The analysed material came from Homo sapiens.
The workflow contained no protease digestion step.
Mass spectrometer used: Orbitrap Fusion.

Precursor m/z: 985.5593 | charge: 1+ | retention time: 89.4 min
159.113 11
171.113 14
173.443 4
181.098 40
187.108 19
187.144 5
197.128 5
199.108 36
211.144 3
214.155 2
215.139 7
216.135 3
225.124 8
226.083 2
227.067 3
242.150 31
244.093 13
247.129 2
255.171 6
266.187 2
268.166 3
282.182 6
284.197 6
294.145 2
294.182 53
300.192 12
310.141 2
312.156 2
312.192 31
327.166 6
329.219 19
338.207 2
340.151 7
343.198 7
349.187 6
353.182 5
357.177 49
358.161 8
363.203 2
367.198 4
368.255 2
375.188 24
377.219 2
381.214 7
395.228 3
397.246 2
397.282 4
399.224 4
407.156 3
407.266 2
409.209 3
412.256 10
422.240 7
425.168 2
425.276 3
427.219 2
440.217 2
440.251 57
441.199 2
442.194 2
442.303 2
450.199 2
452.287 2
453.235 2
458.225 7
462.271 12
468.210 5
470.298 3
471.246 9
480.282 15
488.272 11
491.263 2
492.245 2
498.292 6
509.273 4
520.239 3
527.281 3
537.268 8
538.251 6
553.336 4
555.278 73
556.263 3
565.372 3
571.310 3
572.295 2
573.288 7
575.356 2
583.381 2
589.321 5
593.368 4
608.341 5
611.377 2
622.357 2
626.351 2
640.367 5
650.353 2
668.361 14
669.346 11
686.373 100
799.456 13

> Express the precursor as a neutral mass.
In daltons, 984.552, from (m/z − 1.00728) × 1.

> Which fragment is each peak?
a2+ 159.113
b2+ 187.108
y2+ 247.129
int(IPT-H2O) 294.182
b3+ 300.192
int(IPT) 312.192
int(TLQ) 343.198
y3-H2O+ 357.177
y3+ 375.188
b4+ 397.246
int(IPTL) 425.276
int(PTLQ) 440.251
int(TLQD) 458.225
a5+ 470.298
y4-NH3+ 471.246
b5-H2O+ 480.282
y4+ 488.272
b5+ 498.292
int(PTLQD) 555.278
y5-H2O+ 571.310
y5-NH3+ 572.295
a6+ 583.381
y5+ 589.321
b6-H2O+ 593.368
b6+ 611.377
y6-H2O+ 668.361
y6-NH3+ 669.346
y6+ 686.373
y7+ 799.456

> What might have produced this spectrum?
  SVIPTLQDL | 0.99

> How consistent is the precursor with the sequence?
The calculated m/z equals 985.5564; accordingly, the error equals +2.9 ppm.

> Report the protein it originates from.
Nuclear receptor coactivator 6 (NCOA6, Q14686), residues 1529 to 1537.

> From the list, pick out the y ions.
y2, y3, y4, y5, y6 and y7.

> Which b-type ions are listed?
b2, b3, b4, b5 and b6.